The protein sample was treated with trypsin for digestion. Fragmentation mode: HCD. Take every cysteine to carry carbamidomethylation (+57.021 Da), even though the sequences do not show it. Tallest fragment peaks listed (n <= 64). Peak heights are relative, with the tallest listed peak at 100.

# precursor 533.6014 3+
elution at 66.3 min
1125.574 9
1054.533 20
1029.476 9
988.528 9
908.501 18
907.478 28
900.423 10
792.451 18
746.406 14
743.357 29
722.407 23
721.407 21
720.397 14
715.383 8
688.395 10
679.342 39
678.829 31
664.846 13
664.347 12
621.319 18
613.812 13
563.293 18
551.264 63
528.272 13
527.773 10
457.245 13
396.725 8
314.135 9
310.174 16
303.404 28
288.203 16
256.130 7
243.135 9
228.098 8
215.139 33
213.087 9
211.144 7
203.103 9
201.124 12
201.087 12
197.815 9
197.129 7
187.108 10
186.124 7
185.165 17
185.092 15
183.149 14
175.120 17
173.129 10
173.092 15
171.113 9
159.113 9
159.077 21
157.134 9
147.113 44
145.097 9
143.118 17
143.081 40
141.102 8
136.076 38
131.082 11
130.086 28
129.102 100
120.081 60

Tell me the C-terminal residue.
Residue: lysine (K).

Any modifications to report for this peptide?
None.

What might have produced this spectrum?
AAETTAFDIKPCFK
Conf.: 99%
Alternatives: none

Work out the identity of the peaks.
  120.08 immonium F
  129.10 y1-H2O
  130.09 y1-NH3
  143.08 b2
  147.11 y1
  396.73 y6++
  527.77 y8++
  551.26 y4
  563.29 y9++
  613.81 y10++
  664.35 y11++
  664.85 y11++ M+1
  792.45 y6
  907.48 y7
  1054.53 y8
  1125.57 y9

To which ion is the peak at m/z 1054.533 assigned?
Assignment for m/z 1054.533: y8, i.e. the last 8 residues (FDIKPCFK), charge 1+.

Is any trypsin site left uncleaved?
It has none.